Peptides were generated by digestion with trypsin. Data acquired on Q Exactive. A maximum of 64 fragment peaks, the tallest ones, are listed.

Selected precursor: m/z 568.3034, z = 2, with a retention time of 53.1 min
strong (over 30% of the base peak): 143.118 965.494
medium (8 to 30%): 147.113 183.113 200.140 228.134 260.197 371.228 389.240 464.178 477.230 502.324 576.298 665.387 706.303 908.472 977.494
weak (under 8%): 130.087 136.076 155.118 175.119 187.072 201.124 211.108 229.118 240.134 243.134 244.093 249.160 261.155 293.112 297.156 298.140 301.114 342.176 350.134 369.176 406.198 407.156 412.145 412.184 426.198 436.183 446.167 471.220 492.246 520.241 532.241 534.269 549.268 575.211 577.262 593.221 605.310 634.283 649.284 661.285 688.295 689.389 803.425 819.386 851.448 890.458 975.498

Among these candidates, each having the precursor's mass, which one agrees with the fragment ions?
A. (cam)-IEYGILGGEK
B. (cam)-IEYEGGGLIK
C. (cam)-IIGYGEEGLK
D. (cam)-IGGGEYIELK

D fits best.

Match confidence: 85%
Fragment ions:
130.087: y1-NH3
136.076: Imm-Y
143.118: a1
147.113: y1
187.072: int GE
200.140: a2
228.134: b2
243.134: int IE
244.093: int GGE
260.197: y2
293.112: int EY
301.114: int GGGE
342.176: b4
350.134: int GEY
371.228: y3-H2O
389.240: y3
406.198: int EYI
407.156: int GGEY
471.220: b5
502.324: y4
634.283: b6
665.387: y5
851.448: y7
890.458: y8-H2O
908.472: y8
965.494: y9